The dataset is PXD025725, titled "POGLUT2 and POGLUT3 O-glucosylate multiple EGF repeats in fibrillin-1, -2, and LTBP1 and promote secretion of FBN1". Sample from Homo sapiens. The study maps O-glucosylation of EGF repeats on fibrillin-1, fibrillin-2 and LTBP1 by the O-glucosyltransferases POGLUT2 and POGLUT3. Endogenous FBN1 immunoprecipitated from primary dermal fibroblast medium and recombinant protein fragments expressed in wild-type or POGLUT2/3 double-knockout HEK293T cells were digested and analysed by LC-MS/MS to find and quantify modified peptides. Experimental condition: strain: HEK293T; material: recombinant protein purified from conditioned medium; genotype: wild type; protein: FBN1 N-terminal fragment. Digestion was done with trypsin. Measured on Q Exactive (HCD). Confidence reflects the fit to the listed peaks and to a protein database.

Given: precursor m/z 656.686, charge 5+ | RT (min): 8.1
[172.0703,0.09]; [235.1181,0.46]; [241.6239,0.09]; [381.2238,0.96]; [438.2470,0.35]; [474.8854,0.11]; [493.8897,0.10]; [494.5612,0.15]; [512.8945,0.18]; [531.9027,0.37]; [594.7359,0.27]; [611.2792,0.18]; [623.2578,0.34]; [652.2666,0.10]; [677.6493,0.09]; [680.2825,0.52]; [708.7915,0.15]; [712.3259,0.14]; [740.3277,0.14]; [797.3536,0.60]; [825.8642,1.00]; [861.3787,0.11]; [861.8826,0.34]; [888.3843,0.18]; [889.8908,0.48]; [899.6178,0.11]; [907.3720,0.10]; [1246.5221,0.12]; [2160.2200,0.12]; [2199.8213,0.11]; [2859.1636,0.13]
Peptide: (cam)-LKTDNAGDQHGGGGGGGGGAGAAGGGGGGENYDDPHK
ID confidence: 20%
Alternatives: LKTDNAGDQH(cam)GGGGGGGGGAGAAGGGGGGENYDDPHK [5%]; other [75%]
Observed mass: 3278.394 Da
Interpreted peaks, taking the likeliest candidate:
172.0703	internal GGG
235.1181	internal PH
381.2238	y3
474.8854	b15^3
493.8897	b16^3
512.8945	b17^3
531.9027	b18^3
611.2792	y5
623.2578	y12^2
680.2825	y14^2
740.3277	b16^2
797.3536	b18^2
825.8642	b19^2
861.3787	b20^2
888.3843	y7
889.8908	b21^2